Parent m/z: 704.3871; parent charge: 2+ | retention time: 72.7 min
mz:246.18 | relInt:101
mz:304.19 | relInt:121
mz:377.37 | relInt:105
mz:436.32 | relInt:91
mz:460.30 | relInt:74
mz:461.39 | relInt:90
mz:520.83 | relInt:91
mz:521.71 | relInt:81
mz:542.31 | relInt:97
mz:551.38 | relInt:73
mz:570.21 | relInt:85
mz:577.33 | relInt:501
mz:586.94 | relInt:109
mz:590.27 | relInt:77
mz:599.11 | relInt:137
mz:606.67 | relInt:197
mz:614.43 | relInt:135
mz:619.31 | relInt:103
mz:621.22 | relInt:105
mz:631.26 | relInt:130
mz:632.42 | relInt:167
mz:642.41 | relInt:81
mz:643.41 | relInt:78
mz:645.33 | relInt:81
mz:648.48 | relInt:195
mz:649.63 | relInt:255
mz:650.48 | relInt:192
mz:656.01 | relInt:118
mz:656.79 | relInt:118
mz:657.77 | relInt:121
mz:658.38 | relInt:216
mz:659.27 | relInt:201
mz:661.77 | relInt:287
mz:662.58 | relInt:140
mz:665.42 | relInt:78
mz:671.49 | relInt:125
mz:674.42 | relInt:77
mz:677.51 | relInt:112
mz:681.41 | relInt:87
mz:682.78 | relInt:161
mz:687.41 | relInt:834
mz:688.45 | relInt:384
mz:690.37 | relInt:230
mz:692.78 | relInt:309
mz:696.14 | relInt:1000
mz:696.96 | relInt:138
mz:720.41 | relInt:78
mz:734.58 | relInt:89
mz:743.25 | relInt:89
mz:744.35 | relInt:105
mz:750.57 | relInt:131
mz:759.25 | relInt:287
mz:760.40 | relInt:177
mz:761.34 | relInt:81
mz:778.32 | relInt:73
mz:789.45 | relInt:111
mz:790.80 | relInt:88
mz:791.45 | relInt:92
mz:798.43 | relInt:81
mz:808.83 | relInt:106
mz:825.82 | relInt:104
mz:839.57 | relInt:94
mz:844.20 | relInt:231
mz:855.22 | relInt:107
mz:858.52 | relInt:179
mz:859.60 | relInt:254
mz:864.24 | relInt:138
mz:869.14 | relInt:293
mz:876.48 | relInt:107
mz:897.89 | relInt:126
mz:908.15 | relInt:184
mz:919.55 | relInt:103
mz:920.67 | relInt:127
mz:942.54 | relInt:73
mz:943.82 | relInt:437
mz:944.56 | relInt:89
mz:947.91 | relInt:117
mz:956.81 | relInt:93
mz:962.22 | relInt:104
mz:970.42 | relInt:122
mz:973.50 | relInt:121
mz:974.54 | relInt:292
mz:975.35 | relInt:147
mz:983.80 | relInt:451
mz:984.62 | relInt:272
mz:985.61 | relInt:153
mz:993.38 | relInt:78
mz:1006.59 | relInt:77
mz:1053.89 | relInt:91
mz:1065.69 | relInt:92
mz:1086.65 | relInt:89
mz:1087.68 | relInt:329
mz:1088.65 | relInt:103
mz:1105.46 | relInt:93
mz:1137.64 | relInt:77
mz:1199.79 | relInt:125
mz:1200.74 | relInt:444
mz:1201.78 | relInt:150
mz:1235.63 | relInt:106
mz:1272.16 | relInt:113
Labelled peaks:
y6 658.38
y7 759.25
y8 858.52
y9 973.50
y10 1086.65
y11 1199.79
b7 750.57
y2 or b3-H2O 304.19
y7+i 760.40
Leading candidate: HALLDVTPSAVER (90%)
Modified residues: none | Molecular formula: C61H102N18O20 | Theoretical neutral mass: 1406.7518 Da | Intensity explained: 9% | Cleavages seen: 6 of 12 | From protein: Tight junction protein ZO-3 (TJP3, O62683) | Organism: Canis lupus

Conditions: Sample organism: Canis lupus familiaris. Sample details: strain: MDCK; material: extracellular vesicles from conditioned medium; medium: MEM with 5% exosome-depleted FBS; extract: ultracentrifugation pellet, tryptic digest. Proteins were proteolysed with trypsin. Instrument | LTQ Orbitrap Elite. The fragment scans are low resolution (about ±0.5 m/z).